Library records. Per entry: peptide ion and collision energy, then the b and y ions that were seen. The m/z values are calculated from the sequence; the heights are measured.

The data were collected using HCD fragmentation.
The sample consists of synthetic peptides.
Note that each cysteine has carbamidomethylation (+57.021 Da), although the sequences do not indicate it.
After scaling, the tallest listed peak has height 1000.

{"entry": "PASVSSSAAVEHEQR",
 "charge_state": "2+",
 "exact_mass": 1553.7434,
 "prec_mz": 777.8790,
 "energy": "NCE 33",
 "peak_mz": [169.097,175.119,256.129,303.178,355.198,432.220,442.230,513.752,557.268,569.279,600.784,650.318,693.834,698.322,729.353,758.368,797.390,868.427,939.464,986.479,1026.496,1113.528,1200.560,1252.580,1299.629,1386.661,1457.698],
 "h": [305,59,398,139,104,56,59,19,27,237,79,35,110,209,83,37,190,314,288,19,322,445,1000,18,161,246,83],
 "ion": ["b2","y1","b3","y2","b4","y3","b5","y9++","y10++","y4","y11++","y12++","y13++","y5","y14++","b9","y6","y7","y8","b11","y9","y10","y11","b13","y12","y13","y14"]}

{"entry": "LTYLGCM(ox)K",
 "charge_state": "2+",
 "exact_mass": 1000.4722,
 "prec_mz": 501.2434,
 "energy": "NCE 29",
 "peak_mz": [147.113,215.139,294.148,312.646,378.202,394.177,444.701,454.179,511.200,624.284,787.348,888.395],
 "h": [20,420,110,20,100,130,20,70,880,620,1000,350],
 "ion": ["y1","b2","y2","y5++","b3","y6++","y7++","y3","y4","y5","y6","y7"]}

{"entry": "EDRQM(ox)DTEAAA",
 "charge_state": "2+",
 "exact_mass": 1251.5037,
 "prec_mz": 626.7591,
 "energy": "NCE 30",
 "peak_mz": [161.092,232.129,245.077,446.677,511.198,546.717,582.235,676.272,791.299,892.346,1021.389,1092.426],
 "h": [820,170,460,330,890,680,130,180,380,330,690,1000],
 "ion": ["y2","y3","b2","b7++","b8++","b9++","b10++","b5","b6","b7","b8","b9"]}

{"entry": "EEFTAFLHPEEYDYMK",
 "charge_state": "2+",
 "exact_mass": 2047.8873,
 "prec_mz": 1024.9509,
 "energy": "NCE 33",
 "peak_mz": [147.113,259.092,278.153,406.161,441.217,507.209,537.726,556.244,578.246,606.255,662.798,719.307,725.314,736.332,771.850,822.374,838.398,848.349,895.908,975.457,977.392,1072.510,1074.445,1201.552,1211.504,1324.588,1330.595,1471.656,1493.658,1542.693,1608.685,1643.741,1771.749],
 "h": [334,439,283,173,247,60,14,127,159,44,10,112,125,16,10,20,67,140,13,179,91,14,1000,21,272,130,26,109,16,75,125,43,35],
 "ion": ["y1","b2","y2","b3","y3","b4","y8++","y4","b5","y9++","y10++","y5","b6","y11++","y12++","y13++","b7","y6","y14++","b8","y7","b9","y8","b10","y9","y10","b11","y11","b12","y12","b13","y13","b14"]}

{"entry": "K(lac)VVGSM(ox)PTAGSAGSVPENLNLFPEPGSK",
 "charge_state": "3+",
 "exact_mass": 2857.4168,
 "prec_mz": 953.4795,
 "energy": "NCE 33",
 "peak_mz": [147.113,300.192,388.219,399.260,543.314,614.314,721.370,761.383,988.510,1158.562,1174.577,1215.637,1284.636,1441.732],
 "h": [1000,262,982,192,105,930,206,469,269,306,138,262,146,865],
 "ion": ["y1","b2","y4","b3","b5","y6","y13++","y7","y9","y23++","b12","y11","b25++","y13"]}

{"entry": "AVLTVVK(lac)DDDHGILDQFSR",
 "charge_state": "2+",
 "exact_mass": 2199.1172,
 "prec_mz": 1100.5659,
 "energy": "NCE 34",
 "peak_mz": [171.113,175.119,262.151,284.197,385.245,409.219,484.313,537.278,651.807,652.305,765.389,809.379,858.913,878.473,908.447,935.495,958.971,1015.513,1072.553,1128.578,1187.580,1265.637,1302.607,1322.659,1417.634,1617.750,1663.854,1716.819,1815.887,1916.935],
 "h": [501,348,111,302,549,119,205,1000,70,289,440,190,192,114,141,562,158,121,908,60,309,68,347,57,554,577,98,377,122,106],
 "ion": ["b2","y1","y2","b3","b4","y3","b5","y4","y11++","y5","y6","y13++","y14++","y7","y15++","y8","y16++","y17++","y9","b10","y10","b11","y11","b12","y12","y13","b15","y14","y15","y16"]}

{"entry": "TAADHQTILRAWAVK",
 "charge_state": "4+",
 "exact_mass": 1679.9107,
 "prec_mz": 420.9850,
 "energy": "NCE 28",
 "peak_mz": [147.113,173.092,246.181,248.611,317.218,365.722,422.264,441.595,478.806,479.937,503.298,503.616,527.295,529.329,589.817,593.359,661.888,682.857,718.376,719.402,754.920],
 "h": [300,230,60,10,20,10,50,380,40,250,10,1000,930,160,20,220,150,40,50,80,10],
 "ion": ["y1","b2","y2","b5++","y3","y6++","y7++","y11+++","y8++","y12+++","y4","y13+++","y14+++","y9++","b11++","y10++","y11++","b12++","b13++","y12++","y13++"]}

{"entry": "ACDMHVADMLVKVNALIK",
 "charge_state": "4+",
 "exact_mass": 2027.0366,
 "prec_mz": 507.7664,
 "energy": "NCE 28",
 "peak_mz": [147.113,232.075,260.197,308.104,347.102,357.639,393.266,442.800,444.318,450.671,499.342,516.191,517.641,558.361,561.321,564.862,599.664,615.201,622.376,653.007,657.429,657.894,707.429,714.270,775.958,785.524,792.870,828.389,841.478,884.593,900.334,997.677,1031.374,1144.458,1243.527],
 "h": [200,160,90,80,80,50,120,80,20,40,60,30,210,80,200,240,750,110,110,1000,280,320,260,30,90,230,30,40,20,120,60,30,60,40,30],
 "ion": ["y1","b2","y2","b5++","b3","b6++","y7++","y8++","y4","b8++","y9++","b9++","y14+++","y5","y15+++","y10++","y16+++","b5","y11++","y17+++","y6","y12++","y13++","b6","y14++","y7","b14++","b15++","y15++","y8","b8","y9","b9","b10","b11"]}

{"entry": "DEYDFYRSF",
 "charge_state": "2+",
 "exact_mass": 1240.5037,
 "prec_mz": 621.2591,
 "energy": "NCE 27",
 "peak_mz": [166.086,245.077,253.118,360.179,408.140,409.219,499.224,523.167,572.283,670.235,719.351,834.378,989.400,997.441,1076.432],
 "h": [70,830,80,20,80,210,100,110,470,20,710,1000,90,930,30],
 "ion": ["y1","b2","y2","y5++","b3","y3","y7++","b4","y4","b5","y5","y6","b7","y7","b8"]}

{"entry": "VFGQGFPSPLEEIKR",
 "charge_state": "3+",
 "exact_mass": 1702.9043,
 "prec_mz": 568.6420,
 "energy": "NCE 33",
 "peak_mz": [175.119,247.144,303.214,304.166,337.695,394.237,416.298,432.224,442.764,486.280,489.246,534.806,545.341,608.340,636.314,636.851,674.383,700.880,729.391,787.467,802.925,884.520,971.552,1068.605,1215.673,1272.695],
 "h": [130,340,50,80,10,20,80,20,730,170,30,830,130,130,50,100,240,10,130,110,30,540,180,1000,20,90],
 "ion": ["y1","b2","y2","b3","y5++","y6++","y3","b4","y7++","y8++","b5","y9++","y4","y10++","b6","y11++","y5","y12++","y13++","y6","y14++","y7","y8","y9","y10","y11"]}

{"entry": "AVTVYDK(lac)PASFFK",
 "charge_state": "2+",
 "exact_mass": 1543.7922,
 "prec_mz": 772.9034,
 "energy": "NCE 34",
 "peak_mz": [147.113,171.113,272.160,294.181,371.229,425.221,441.250,448.747,528.282,587.793,599.319,696.372,896.488,1011.515,1174.578,1273.646,1374.694],
 "h": [198,493,526,165,51,16,118,40,202,25,67,1000,392,372,632,120,127],
 "ion": ["y1","b2","b3","y2","b4","b7++","y3","y7++","y4","y9++","y5","y6","y7","y8","y9","y10","y11"]}

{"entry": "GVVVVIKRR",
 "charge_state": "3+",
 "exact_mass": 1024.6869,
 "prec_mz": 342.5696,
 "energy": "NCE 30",
 "peak_mz": [157.097,175.119,256.166,286.703,331.220,336.237,385.772,435.306,459.315,572.399,671.468,695.481],
 "h": [90,200,10,60,10,280,520,1000,40,60,60,20],
 "ion": ["b2","y1","b3","y4++","y2","y5++","y6++","y7++","y3","y4","y5","b7"]}